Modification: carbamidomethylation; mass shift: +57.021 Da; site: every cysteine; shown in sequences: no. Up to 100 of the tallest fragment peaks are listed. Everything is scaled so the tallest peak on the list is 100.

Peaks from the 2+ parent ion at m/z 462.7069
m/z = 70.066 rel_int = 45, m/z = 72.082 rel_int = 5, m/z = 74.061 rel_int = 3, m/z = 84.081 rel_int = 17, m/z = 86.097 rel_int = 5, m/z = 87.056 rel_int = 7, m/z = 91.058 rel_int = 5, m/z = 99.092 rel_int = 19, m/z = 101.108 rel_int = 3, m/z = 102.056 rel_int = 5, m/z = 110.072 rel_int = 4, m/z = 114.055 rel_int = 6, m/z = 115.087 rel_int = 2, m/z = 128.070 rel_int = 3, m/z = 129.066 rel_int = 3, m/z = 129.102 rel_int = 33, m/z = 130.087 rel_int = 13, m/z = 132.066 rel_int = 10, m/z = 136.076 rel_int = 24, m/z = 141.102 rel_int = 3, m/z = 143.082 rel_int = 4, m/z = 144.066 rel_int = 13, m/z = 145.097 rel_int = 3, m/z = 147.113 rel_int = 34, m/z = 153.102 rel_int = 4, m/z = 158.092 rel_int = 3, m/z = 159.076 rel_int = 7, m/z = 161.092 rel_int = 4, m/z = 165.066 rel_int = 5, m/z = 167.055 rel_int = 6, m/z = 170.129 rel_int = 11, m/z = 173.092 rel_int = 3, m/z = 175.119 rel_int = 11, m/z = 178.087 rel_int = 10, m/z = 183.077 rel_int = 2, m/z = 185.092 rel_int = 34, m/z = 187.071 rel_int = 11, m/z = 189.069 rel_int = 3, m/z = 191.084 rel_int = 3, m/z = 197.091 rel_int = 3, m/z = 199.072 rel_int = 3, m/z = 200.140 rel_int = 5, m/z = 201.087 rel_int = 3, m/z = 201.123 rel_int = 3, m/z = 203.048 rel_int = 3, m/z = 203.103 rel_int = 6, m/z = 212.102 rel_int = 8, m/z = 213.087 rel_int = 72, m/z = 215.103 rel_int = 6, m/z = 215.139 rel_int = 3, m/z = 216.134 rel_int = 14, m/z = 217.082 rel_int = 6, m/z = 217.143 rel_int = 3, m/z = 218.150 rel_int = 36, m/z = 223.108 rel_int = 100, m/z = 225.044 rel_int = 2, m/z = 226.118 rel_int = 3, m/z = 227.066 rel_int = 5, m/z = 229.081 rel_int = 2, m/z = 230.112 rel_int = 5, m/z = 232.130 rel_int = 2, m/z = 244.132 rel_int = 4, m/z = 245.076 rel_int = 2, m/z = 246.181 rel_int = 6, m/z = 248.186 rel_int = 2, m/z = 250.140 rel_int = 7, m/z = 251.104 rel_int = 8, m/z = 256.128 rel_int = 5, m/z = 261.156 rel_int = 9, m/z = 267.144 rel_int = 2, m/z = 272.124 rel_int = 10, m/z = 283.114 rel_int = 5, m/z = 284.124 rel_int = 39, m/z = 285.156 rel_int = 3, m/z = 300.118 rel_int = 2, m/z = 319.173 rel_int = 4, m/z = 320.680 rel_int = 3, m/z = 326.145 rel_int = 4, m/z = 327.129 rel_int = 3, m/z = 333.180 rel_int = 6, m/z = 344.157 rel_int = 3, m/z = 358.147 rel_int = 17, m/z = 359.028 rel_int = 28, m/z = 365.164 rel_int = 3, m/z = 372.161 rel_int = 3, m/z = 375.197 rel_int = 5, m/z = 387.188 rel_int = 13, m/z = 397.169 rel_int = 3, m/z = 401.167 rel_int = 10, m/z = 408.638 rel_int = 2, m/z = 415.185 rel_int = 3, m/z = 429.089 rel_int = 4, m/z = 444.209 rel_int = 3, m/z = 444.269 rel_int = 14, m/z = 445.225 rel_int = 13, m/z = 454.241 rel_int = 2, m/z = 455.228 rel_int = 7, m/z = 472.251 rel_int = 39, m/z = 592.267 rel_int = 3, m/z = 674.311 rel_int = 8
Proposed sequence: SYSDPNNK
Match probability: 0.95
Molecular formula: C38H57N11O16; Theoretical neutral mass: 923.3985 Da; Mass error: +0.8 ppm; Explained intensity: 37%; From protein: Domain of unknown function DX domain-containing protein (CELE_T10E9.4, O01600); Location: 324-331; Neutral mass: 923.399 Da; Stretches of unproven order: S1-Y2, S3-D4
Explained peaks: a2+ (223.108), P immonium (70.066), y4+ (472.251), y1+ (147.113), y1-H2O+ (129.102), Y immonium (136.076), K-NH3 immonium (84.081), y1-NH3+ (130.087), y2+ (261.156), y6+ (674.311), b2+ (251.104), N immonium (87.056), y4-NH3+ (455.228), y3+ (375.197), y2-NH3+ (244.132), int PNN (326.145), int DPN (327.129), K immonium (101.108), int SDP (300.118), y4-H2O+ (454.241)

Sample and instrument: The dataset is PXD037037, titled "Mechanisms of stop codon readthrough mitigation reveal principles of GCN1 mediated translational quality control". Species in the dataset: Caenorhabditis elegans and Homo sapiens. The peptides come from proteins digested with trypsin. The instrument was Q Exactive HF, and the fragmentation method was HCD.